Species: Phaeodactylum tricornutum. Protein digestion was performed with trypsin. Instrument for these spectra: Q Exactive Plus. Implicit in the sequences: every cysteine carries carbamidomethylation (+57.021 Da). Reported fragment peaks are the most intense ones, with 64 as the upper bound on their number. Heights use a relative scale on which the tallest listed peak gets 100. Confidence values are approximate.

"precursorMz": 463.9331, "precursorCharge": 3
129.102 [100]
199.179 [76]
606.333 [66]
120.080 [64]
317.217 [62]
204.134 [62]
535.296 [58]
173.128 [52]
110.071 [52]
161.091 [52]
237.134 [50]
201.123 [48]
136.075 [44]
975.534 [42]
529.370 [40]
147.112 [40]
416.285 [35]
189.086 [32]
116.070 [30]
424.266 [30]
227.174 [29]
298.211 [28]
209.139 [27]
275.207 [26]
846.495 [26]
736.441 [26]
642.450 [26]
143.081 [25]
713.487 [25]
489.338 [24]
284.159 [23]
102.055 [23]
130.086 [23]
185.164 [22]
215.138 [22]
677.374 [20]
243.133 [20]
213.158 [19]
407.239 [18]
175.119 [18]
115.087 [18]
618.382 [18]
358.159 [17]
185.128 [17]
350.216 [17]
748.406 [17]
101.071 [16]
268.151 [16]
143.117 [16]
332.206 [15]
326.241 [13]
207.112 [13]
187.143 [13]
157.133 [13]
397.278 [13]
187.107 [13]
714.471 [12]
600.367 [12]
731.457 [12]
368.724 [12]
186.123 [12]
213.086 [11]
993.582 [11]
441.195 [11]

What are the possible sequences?
TSLIEDIETLKK
Assignment confidence: very high
Other candidates: n/a

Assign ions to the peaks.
{"y1-H2O": 129.102, "a2": 161.091, "y8": 975.534, "y1": 147.112, "b2": 189.086, "y2": 275.207, "y7": 846.495, "y4": 489.338, "b3-H2O": 284.159, "imm(E)": 102.055, "y1-NH3": 130.086, "y5": 618.382, "y5-H2O": 600.367, "y6": 731.457}

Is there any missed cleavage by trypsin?
1 altogether: after K11.

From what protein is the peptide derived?
Protein CASP (PHATR_44086, B5Y5A9), residues 503 to 514.